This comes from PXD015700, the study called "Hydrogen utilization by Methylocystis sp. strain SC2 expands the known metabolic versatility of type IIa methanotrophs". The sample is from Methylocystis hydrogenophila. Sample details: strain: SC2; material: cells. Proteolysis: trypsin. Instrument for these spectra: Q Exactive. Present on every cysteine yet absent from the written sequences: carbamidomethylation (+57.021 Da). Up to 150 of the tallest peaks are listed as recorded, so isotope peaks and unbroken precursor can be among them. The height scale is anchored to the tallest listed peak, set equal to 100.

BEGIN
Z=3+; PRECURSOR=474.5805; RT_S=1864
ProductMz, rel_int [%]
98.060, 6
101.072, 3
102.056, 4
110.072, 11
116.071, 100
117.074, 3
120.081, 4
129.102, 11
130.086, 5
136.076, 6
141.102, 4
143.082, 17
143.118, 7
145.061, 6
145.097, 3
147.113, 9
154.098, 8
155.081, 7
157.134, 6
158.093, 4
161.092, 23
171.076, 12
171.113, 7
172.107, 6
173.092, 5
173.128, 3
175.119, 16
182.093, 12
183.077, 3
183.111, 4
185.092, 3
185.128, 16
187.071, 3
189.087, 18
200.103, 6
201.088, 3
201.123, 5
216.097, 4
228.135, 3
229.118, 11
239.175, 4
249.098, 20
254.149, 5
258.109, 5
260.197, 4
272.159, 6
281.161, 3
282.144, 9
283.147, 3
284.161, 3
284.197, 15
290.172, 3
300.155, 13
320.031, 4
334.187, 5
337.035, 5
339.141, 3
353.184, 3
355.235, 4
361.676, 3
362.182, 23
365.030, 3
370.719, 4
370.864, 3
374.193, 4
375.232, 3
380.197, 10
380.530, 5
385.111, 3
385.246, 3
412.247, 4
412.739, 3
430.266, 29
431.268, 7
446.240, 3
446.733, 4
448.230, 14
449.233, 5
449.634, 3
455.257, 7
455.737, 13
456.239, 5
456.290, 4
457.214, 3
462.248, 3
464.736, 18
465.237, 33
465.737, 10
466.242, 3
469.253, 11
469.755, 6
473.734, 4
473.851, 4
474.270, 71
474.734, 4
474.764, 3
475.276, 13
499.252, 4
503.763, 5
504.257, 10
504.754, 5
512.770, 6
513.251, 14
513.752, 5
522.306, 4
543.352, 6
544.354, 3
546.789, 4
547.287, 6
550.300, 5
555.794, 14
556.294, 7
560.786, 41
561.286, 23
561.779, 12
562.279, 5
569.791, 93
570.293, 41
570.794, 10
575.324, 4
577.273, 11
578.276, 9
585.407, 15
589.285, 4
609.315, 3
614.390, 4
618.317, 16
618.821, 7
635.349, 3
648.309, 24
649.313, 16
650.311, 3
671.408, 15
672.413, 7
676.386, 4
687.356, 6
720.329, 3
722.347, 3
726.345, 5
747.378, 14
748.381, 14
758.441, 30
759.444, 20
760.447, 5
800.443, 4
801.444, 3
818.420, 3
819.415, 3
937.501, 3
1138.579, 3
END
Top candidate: IDAIHHLHSNPAP
Match probability: 0.99
Chemical formula: C63H96N20O18
Calculated monoisotopic mass: 1420.7211 Da
Mass error: -1.0 ppm
Explained intensity: 32%
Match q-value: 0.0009
Order taken from the database: I1-D2, I4-H5
Interpreted peaks: y1-H2O = 98.06 | H immonium = 110.07 | y1 = 116.07 | y1 iso1 = 117.07 | a2 = 201.12 | b2 = 229.12 | a3 = 272.16 | b3-H2O = 282.14 | b3-H2O iso1 = 283.15 | y3 = 284.16 | b3 = 300.16 | internal HSN = 339.14 | b8^2+ = 469.25 | b8^2+ iso1 = 469.76 | b9-H2O^2+ = 503.76 | b9^2+ = 512.77 | a5 = 522.31 | b5 = 550.30 | b10-H2O^2+ = 560.79 | b10-H2O^2+ iso1 = 561.29 | b10^2+ = 569.79 | b10^2+ iso1 = 570.29 | b10^2+ iso2 = 570.79 | b11-H2O^2+ = 609.32 | b11^2+ = 618.32 | b11^2+ iso1 = 618.82 | b6 = 687.36 | b7 = 800.44 | b7 iso1 = 801.44 | b8 = 937.50 | b10 = 1138.58